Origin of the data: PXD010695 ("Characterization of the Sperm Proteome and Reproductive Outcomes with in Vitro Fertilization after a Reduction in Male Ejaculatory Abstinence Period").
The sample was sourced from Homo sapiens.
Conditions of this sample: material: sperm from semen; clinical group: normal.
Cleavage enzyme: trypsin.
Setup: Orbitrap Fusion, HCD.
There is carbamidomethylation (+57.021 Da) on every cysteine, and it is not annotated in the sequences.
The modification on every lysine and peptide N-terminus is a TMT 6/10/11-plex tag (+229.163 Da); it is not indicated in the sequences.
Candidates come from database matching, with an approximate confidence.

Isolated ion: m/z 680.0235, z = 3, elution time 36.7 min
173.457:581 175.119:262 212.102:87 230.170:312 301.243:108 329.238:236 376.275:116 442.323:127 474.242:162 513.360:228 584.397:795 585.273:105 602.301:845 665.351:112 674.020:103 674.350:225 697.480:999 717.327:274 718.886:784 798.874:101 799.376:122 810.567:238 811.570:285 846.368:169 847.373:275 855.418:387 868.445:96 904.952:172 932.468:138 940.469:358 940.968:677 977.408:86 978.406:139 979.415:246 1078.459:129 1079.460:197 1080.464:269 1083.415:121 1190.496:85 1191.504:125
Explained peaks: none made
What it could be: no reliable match
Measured neutral mass: 2037.049 Da